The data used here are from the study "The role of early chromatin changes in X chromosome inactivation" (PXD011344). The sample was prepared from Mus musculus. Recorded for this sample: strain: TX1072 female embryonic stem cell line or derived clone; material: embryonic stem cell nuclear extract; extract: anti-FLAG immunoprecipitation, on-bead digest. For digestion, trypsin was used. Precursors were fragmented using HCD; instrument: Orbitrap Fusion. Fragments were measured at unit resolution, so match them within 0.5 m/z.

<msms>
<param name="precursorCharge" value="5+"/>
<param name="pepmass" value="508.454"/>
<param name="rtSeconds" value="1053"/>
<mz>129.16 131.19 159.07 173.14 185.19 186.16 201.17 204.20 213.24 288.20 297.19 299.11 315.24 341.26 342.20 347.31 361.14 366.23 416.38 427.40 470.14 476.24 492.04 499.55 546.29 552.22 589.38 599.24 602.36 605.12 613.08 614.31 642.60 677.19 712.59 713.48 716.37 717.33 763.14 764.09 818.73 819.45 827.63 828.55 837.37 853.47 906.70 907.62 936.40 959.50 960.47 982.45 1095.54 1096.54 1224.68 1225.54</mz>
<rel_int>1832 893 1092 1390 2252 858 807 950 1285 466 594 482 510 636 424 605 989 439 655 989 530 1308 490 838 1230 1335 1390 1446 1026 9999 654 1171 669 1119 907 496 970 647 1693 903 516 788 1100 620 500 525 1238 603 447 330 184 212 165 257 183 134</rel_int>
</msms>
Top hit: LVEGQSISAETAKELEHNSSSHGK
Confidence: 99%
Mods: none
Bond coverage: 15 of 23
From protein: Retroelement silencing factor 1 (Resf1, Q5DTW7)
Residues: 1281-1304
Species: Mus musculus
Identified fragments:
- 129.16: y1-H2O
- 185.19: a2
- 204.20: y2
- 213.24: b2
- 341.26: y3
- 427.40: y8 2+
- 552.22: y15 3+
- 602.36: y6
- 605.12: y17 3+
- 613.08: y11 2+
- 614.31: b6
- 677.19: y12 2+
- 712.59: y13 2+
- 716.37: y7
- 763.14: y14 2+
- 827.63: y15 2+
- 853.47: y8
- 906.70: y17 2+
- 982.45: y9
- 1095.54: y10
- 1224.68: y11
- 1225.54: y11 M+1